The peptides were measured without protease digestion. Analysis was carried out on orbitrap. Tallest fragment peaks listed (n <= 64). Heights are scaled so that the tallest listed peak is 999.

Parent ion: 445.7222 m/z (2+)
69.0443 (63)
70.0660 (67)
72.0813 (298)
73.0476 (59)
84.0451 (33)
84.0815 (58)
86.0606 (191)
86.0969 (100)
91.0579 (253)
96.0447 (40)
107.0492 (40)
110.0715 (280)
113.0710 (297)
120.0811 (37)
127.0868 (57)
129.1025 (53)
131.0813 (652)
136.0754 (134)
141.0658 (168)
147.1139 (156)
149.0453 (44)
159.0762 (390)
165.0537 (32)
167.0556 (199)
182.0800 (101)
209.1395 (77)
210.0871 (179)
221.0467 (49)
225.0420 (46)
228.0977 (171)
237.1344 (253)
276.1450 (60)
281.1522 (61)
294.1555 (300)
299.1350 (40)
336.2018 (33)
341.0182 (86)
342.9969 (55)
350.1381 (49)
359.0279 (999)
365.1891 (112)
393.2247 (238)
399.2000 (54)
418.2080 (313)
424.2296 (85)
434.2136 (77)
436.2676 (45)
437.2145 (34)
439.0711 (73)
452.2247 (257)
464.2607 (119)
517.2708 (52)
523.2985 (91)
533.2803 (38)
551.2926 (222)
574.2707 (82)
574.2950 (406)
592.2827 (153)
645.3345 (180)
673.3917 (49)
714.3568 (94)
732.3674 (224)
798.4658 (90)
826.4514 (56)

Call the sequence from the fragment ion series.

Charge 2+ and m/z 445.7222 put the neutral mass of the precursor at 889.430 Da.

Here is the y series, read from the C-terminus and starting from water plus a proton (19.018):
y1 182.0800: +163.0622 = Y
y2 281.1522: +99.0722 = V
y3 418.2080: +137.0558 = H
y4 517.2708: +99.0628 = V
y5 574.2950: +57.0242 = G
y6 645.3345: +71.0395 = A
y7 732.3674: +87.0329 = S
Subtract the last y ion from the whole peptide (MH+): 158.07 = a mass that would fit A + S, or G + T

Reading, N- to C-terminus: (158.07 Da)SAGVHVY (unresolved stretches are given as masses).

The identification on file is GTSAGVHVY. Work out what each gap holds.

158.07: GT, 158.069 by calculation
Its calculated mass is 889.429 Da, and the precursor gives 889.430.

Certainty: confident
What each peak is: V immonium at 72.0813, H immonium at 110.0715, a2 at 131.0813, Y immonium at 136.0754, b2-H2O at 141.0658, b2 at 159.0762, y1 at 182.0800, b3-H2O at 228.0977, y2 at 281.1522, internal GVH at 294.1555, b4-H2O at 299.1350, internal VHV at 336.2018, internal GVHV at 393.2247, y3 at 418.2080, p-NH3 2+ at 437.2145, y4 at 517.2708, y5 at 574.2950, b7-H2O at 592.2827, y6 at 645.3345, y7-H2O at 714.3568, y7 at 732.3674